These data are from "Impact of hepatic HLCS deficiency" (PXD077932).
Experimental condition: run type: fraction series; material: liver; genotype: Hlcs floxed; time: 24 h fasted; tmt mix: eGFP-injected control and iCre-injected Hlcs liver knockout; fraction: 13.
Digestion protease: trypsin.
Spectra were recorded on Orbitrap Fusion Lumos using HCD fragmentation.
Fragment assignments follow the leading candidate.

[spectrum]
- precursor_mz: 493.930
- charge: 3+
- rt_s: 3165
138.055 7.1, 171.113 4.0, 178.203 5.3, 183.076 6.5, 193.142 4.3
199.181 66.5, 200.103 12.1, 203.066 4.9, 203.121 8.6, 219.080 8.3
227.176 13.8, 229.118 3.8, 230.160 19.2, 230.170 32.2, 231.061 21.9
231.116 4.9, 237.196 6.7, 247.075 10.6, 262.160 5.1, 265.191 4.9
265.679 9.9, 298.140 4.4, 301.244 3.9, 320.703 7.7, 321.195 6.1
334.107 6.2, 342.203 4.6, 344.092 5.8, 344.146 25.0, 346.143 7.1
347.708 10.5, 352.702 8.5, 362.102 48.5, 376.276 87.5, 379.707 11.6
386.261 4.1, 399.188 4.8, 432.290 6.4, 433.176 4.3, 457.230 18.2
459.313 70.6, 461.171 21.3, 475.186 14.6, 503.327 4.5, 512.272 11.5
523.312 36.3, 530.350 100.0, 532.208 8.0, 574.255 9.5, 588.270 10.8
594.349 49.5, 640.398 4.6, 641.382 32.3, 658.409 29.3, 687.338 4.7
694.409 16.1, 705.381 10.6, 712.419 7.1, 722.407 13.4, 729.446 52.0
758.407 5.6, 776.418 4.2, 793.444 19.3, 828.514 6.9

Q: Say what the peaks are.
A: 199.181 a2, 227.176 b2, 230.160 y2-CH4SO(2+), 230.170 whole tag, 262.160 y2(2+), 342.203 b3, 344.146 int IDD, 346.143 int DMV, 362.102 int DDM, 376.276 y1, 457.230 b4, 459.313 y2-CH4SO, 461.171 int DDMV, 475.186 int IDDM, 523.312 y2, 530.350 y3-CH4SO, 588.270 b5, 594.349 y3, 658.409 y4-CH4SO, 687.338 b6, 705.381 y4-NH3, 722.407 y4, 729.446 y5-CH4SO, 776.418 y5-NH3, 793.444 y5, 828.514 y6-CH4SO

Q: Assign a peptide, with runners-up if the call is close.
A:
1. LIDDMVAQAM[Oxidation]K[TMT6plex], secure, 99%